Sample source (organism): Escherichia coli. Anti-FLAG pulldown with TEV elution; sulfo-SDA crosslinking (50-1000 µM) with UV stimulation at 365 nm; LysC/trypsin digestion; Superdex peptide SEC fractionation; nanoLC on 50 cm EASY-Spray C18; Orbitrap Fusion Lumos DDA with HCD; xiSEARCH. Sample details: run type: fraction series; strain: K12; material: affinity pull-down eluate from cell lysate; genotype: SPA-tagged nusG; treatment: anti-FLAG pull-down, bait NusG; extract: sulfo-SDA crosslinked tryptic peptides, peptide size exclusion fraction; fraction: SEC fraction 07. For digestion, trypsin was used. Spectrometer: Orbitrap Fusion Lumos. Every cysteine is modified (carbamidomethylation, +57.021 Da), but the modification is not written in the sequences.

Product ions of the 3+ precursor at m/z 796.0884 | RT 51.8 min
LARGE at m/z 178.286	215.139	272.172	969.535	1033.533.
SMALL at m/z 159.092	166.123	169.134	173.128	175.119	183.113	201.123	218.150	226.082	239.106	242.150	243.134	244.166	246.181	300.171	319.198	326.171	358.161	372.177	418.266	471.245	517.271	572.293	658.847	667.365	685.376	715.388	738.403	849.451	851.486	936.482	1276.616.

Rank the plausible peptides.
IEEVLTLALQNEPSGM(+15.99)QVVTAK
Conf.: 99%
Runners-up: n/a

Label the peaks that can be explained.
{"201.12": "y2-NH3", "215.14": "a2", "218.15": "y2", "243.13": "b2", "319.20": "y3", "358.16": "int(EEV)", "372.18": "b3", "418.27": "y4", "471.25": "b4", "517.27": "y10++", "667.37": "b6-H2O", "685.38": "b6", "849.45": "y8", "851.49": "b8-H2O", "936.48": "y9", "969.54": "y10-CH4SO", "1033.53": "y10", "1276.62": "y12"}

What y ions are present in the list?
y2, y3, y4, y8, y9, y10 and y12.

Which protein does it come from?
Lon protease (lon, P0A9M0), residues 763 to 784.